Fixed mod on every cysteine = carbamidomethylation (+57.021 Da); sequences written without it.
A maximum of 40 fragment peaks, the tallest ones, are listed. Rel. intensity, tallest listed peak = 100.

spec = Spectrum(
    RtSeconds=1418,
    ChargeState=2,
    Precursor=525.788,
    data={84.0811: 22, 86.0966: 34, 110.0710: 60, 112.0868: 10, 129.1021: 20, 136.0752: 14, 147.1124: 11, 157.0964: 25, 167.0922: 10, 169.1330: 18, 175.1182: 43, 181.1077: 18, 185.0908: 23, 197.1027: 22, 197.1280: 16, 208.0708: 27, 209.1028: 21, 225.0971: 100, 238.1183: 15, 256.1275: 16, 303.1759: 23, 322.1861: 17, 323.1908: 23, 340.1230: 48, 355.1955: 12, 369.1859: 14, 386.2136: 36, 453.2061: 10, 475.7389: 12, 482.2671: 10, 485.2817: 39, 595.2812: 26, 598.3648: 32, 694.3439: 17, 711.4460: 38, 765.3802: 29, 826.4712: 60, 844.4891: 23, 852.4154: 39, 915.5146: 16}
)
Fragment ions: imm(L/I) (86.0966), imm(H) (110.0710), imm(R-NH3) (112.0868), VG-CO internal (129.1021), VG internal (157.0964), y1 (175.1182), a2 (197.1027), b2 (225.0971), b3 (340.1230), y4-NH3 (369.1859), y4 (386.2136), b4 (453.2061), y9++ (482.2671), y5 (485.2817), y6 (598.3648), y7 (711.4460), y8 (826.4712)
Candidate: SHDLLVGPGR
Confidence: firm
Modified residues: none
Elemental formula: C45H75N15O14
Theoretical neutral mass: 1049.5618 Da
Share of listed intensity explained: 57%
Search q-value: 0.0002
From protein: Dihydroxy-acid dehydratase (ilvD, A0A0K2GGT9)
Protein positions: 9-18
Neutral mass: 1049.561 Da
Order not shown by the fragments: G7-G9

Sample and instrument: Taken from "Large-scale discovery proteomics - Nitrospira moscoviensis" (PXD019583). Organism: Nitrospira moscoviensis. Sample conditions: run type: fraction series; strain: M-1; genome: NZ_CP011801.1; material: cells; medium: NOB mineral salts medium with nitrite; setting: membrane bioreactor, steady state; extract: soluble protein fraction, high pH reversed-phase fractionated; fraction: high pH fraction 3. The protease used was trypsin. Acquired on Q Exactive.